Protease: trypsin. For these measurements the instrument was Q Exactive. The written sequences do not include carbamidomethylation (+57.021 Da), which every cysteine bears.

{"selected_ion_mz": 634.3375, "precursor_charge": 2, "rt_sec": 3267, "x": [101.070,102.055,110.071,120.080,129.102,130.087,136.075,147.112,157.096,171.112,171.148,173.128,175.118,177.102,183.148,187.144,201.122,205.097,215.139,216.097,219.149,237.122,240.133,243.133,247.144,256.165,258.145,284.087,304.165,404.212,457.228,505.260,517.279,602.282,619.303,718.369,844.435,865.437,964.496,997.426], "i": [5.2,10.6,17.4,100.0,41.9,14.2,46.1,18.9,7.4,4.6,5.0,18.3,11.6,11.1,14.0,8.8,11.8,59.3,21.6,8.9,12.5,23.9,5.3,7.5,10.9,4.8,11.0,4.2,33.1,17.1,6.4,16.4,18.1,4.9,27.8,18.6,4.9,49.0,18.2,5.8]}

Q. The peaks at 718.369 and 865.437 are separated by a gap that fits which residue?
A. Subtraction gives 147.068, which matches the residue mass of phenylalanine (F) (147.068).

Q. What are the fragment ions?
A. y1 +K 147.112, y4 +GAE 404.212, y5 +T 505.260, y6 +N 619.303, y7 +V 718.369, y8 +F 865.437, b2 +FG 205.097, b3 +V 304.165, y1-H2O 129.102, y1-NH3 130.087, y2-H2O 258.145, a2 177.102, internal GV 157.096, internal NT 216.097, internal VF-CO 219.149, internal VF 247.144, internal GVV 256.165, E immonium 102.055, F immonium 120.080

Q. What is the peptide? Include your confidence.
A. FGVVFVNTGAEK
Certainty: 99%

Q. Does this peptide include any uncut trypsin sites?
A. None.

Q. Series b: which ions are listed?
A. b2 and b3.